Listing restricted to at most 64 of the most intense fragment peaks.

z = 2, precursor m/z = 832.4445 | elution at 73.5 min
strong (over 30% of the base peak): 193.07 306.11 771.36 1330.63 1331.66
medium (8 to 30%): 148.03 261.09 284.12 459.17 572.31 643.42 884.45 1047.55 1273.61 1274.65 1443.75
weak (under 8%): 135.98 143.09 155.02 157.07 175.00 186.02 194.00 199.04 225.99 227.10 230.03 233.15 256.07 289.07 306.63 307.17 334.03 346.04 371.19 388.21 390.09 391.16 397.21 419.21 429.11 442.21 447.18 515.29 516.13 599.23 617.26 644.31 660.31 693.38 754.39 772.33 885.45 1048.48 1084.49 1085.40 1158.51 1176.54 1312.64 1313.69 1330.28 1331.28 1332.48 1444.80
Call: (cam)-YLGPEYLQAIANVR [80%]
Measured neutral mass: 1662.874 Da
Fragment matches: immonium Y 135.98, y(1)-H2O 157.07, y(1) 175.00, a(1) 193.07, y(2)-H2O 256.07, a(2) 306.11, b(2) 334.03, y(3)-NH3 371.19, y(3) 388.21, b(3) 391.16, y(4)-NH3 442.21, y(4) 459.17, y(5) 572.31, b(5)-H2O 599.23, b(5) 617.26, y(6) 643.42, y(6) M+1 644.31, y(7)-NH3 754.39, y(7) 771.36, y(7) M+1 772.33, y(8) 884.45, y(8) M+1 885.45, y(9) 1047.55, y(9) M+1 1048.48, y(10)-H2O 1158.51, y(10) 1176.54, y(11) 1273.61, y(11) M+1 1274.65, y(12)-H2O 1312.64, y(12) 1330.63, y(13) 1443.75, y(13) M+1 1444.80

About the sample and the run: Digestion enzyme: trypsin. Peptides were fragmented with HCD. Fragment masses are of low resolution, good to about 0.5 m/z.